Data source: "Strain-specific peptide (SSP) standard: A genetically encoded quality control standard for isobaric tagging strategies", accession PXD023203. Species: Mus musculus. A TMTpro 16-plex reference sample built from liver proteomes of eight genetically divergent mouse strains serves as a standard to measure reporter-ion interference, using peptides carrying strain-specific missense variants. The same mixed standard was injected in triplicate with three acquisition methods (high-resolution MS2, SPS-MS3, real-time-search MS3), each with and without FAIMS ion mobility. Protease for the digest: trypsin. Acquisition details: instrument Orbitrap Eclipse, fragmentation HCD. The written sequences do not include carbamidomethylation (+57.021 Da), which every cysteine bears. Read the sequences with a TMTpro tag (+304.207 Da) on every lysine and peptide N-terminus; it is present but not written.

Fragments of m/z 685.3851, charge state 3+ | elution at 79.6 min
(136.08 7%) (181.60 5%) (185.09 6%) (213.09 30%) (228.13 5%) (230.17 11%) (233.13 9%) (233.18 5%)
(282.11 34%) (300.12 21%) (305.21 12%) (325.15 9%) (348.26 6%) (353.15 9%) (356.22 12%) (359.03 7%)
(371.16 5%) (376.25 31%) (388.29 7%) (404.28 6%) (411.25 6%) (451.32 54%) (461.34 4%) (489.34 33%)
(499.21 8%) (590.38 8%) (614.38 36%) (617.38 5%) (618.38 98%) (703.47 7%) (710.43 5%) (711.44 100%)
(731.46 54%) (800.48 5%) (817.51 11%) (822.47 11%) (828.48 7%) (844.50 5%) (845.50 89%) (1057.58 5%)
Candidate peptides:
1. AIEINPDSAQPYK (99%)
Elemental formula: C80[13C]14H150N18[15N]4O28
Mass error: -0.3 ppm
Measured neutral mass: 2053.133 Da
Order not shown by the fragments: P6-D7, S8-Q10
Marked peaks:
(136.08 7%) [imm. Y] (181.60 5%) [?] (185.09 6%) [PD-CO internal] (213.09 30%) [PD internal] (228.13 5%) [IN internal] (230.17 11%) [?] (233.13 9%) [?] (233.18 5%) [?]
(282.11 34%) [PDS-H2O internal] (300.12 21%) [PDS internal] (305.21 12%) [whole tag] (325.15 9%) [?] (348.26 6%) [a1] (353.15 9%) [?] (356.22 12%) [y3^2] (359.03 7%) [?]
(371.16 5%) [PDSA internal] (376.25 31%) [b1] (388.29 7%) [?] (404.28 6%) [?] (411.25 6%) [?] (451.32 54%) [y1] (461.34 4%) [a2] (489.34 33%) [b2]
(499.21 8%) [PDSAQ internal] (590.38 8%) [a3] (614.38 36%) [y2] (617.38 5%) [?] (618.38 98%) [b3] (703.47 7%) [a4] (710.43 5%) [?] (711.44 100%) [y3]
(731.46 54%) [b4] (800.48 5%) [?] (817.51 11%) [a5] (822.47 11%) [y4-NH3] (828.48 7%) [b5-NH3] (844.50 5%) [?] (845.50 89%) [b5] (1057.58 5%) [b7]